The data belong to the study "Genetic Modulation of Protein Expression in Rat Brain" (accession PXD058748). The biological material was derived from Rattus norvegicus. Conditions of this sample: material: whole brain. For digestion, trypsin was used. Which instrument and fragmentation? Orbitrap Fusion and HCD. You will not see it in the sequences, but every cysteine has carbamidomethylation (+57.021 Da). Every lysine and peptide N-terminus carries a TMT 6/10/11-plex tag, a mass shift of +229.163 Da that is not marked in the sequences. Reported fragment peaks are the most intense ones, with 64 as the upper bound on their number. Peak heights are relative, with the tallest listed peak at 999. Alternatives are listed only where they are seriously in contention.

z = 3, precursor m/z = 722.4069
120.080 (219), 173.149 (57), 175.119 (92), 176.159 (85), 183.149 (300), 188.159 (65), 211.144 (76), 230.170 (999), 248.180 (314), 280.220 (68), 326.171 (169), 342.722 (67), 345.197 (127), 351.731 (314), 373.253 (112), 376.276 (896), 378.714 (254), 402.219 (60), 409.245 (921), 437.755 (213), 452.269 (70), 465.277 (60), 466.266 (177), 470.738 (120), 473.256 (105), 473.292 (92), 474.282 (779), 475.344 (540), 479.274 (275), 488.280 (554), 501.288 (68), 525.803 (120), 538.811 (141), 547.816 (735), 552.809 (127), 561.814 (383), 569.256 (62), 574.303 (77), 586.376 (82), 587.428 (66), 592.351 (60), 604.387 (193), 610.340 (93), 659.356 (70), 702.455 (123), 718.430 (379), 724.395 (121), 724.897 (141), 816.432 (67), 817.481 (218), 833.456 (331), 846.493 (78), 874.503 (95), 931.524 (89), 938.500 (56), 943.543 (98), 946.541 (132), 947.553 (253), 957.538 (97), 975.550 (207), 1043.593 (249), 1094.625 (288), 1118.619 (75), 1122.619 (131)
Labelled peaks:
376.28: y1+
475.34: y2+
604.39: y3+
718.43: y4+
833.46: y5+
946.54: y6+
1043.59: y7+
587.43: b1+
702.46: b2+
351.73: b2++
817.48: b3+
409.25: b3++
874.50: b4+
437.76: b4++
975.55: b5+
488.28: b5++
1122.62: b6+
561.81: b6++
610.34: b7++
724.40: b9++
586.38: y3-H2O+
816.43: y5-NH3+
342.72: b2-H2O++
957.54: b5-H2O+
479.27: b5-H2O++
552.81: b6-H2O++
947.55: a5+
1094.63: a6+
183.15: internal PL-CO
211.14: internal PL
326.17: internal PLD
569.26: internal PLDNE
120.08: imm. F
230.17: whole tag
724.90: b9++ isotope
Match: KDDGTFPLDNEVK, confident, 99%
Modified residues: only the fixed ones | Chemical formula: C88[13C]12H160N19[15N]3O30 | Calculated monoisotopic mass: 2164.1984 Da | Mass error: +0.2 ppm | Intensity explained: 69% | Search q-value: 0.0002 | Source protein: DEP domain containing MTOR-interacting protein (Deptor, F1M8Y4) | Protein positions: 119-131 | Organism: Rattus norvegicus | Observed mass: 2164.199 Da